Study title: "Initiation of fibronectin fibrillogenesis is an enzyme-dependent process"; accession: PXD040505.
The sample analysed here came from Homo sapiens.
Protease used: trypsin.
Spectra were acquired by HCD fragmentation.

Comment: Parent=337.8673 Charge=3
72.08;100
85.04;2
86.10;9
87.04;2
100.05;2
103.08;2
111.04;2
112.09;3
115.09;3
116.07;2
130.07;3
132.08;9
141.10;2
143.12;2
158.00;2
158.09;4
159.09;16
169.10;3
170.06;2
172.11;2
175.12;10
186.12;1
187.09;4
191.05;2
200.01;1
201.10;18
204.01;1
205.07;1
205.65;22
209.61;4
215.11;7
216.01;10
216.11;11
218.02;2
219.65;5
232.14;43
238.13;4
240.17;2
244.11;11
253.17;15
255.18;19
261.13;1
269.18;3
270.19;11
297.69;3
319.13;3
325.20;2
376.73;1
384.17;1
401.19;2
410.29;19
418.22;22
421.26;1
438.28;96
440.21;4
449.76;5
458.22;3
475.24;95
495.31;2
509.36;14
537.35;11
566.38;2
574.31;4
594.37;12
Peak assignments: [(175.12, "y1"), (232.14, "y2"), (418.22, "y3"), (209.61, "y3++"), (475.24, "y4"), (238.13, "y4++"), (574.31, "y5"), (449.76, "y8++"), (270.19, "b2"), (438.28, "b4"), (219.65, "b4++"), (537.35, "b5"), (269.18, "b5++"), (594.37, "b6"), (297.69, "b6++"), (158.09, "y1-NH3"), (215.11, "y2-NH3"), (401.19, "y3-NH3"), (201.10, "y3-NH3++"), (458.22, "y4-NH3"), (253.17, "b2-NH3"), (421.26, "b4-NH3"), (410.29, "a4"), (509.36, "a5"), (566.38, "a6"), (141.10, "int. PA-CO"), (169.10, "int. PA"), (216.11, "int. GW-CO"), (244.11, "int. GW"), (325.20, "int. RPA"), (72.08, "immonium V"), (86.10, "immonium L/I"), (112.09, "immonium R-NH3"), (159.09, "immonium W")]
What it could be:
1. IRPAVGWGR | very high, 99%
Chemical formula: C46H74N16O10; Calculated mass: 1010.5774 Da; Mass error: +2.7 ppm; Backbone bonds with an ion: 7 of 8; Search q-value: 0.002; Source protein: Lysyl oxidase homolog 3 (LOXL3, P58215); Neutral mass: 1010.580 Da; Residues the ladder does not order: P3-A4